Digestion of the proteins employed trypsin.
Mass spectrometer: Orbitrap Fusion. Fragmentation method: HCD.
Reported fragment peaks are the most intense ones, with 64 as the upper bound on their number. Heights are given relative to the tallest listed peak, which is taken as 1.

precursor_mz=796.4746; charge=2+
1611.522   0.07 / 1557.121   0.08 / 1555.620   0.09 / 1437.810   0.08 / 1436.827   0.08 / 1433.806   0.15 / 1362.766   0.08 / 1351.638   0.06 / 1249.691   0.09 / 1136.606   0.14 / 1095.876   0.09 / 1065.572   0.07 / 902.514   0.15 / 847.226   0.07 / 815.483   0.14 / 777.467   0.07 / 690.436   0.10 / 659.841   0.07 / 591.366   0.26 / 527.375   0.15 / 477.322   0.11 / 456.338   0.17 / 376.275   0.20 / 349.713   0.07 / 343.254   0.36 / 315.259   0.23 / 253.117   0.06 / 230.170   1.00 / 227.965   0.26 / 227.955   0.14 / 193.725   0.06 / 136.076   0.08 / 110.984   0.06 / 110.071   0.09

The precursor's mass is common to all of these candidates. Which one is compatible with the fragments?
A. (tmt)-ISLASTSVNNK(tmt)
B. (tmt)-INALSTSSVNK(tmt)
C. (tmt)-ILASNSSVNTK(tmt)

Option: C; peptide: (tmt)-ILASNSSVNTK(tmt).

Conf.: confident
Assigned peaks: y1 +K(tmt) = 376.275, y2 +T = 477.322, y3 +N = 591.366, y4 +V = 690.436, y5 +S = 777.467, y8 +SNS = 1065.572, y9 +A = 1136.606, y10 +L = 1249.691, b1 +(tmt)-I = 343.254, b2 +L = 456.338, b3 +A = 527.375, b6 +SNS = 815.483, b7 +S = 902.514, a1 = 315.259, whole tag = 230.170